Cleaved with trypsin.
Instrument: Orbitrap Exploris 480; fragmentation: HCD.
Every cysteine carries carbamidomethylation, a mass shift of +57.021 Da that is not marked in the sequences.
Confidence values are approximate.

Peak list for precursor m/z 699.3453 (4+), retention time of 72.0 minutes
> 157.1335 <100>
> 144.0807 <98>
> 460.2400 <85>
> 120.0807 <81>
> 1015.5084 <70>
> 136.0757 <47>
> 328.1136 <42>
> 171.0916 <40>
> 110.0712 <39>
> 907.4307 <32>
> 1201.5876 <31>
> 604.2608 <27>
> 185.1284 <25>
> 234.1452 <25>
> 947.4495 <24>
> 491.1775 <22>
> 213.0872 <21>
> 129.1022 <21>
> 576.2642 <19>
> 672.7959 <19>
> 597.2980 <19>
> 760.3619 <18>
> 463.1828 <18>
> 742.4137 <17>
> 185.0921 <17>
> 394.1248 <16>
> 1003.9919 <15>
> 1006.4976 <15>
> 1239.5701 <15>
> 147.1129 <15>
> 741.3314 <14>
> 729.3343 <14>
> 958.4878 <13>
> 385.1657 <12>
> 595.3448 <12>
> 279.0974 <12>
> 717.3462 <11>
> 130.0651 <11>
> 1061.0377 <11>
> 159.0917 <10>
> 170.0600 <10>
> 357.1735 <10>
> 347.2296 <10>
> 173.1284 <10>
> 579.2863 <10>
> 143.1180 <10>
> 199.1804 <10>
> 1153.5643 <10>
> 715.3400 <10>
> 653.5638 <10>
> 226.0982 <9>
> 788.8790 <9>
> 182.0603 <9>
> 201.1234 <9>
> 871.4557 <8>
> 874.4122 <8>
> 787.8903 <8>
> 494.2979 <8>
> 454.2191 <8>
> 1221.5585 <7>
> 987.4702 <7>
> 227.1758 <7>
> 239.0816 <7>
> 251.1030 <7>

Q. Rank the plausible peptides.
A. AIPDDYLIFGDHGNLFVFYHPESK
Assignment confidence: confident, 99%

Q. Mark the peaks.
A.
110.0712	imm. H
120.0807	imm. F
129.1022	y1-H2O
136.0757	imm. Y
147.1129	y1
157.1335	a2
185.0921	PD-CO internal
185.1284	b2
199.1804	LI-CO internal
213.0872	PD internal
227.1758	LI internal
234.1452	y2
251.1030	DY-CO internal
279.0974	DY internal
328.1136	PDD internal
394.1248	DDY internal
454.2191	y7²⁺
460.2400	y4
491.1775	PDDY internal
579.2863	y5-H2O
597.2980	y5
604.2608	PDDYL internal
717.3462	PDDYLI internal
760.3619	y6
787.8903	y13²⁺
907.4307	y7
947.4495	y16²⁺
1003.9919	y17²⁺
1006.4976	y8
1153.5643	y9

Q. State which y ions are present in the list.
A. y1, y2, y4, y5, y6, y7, y8, y9, y13, y16 and y17.

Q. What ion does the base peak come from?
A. Peak m/z 157.1335 -> a2: the first 2 residues (AI), charge 1+, minus CO.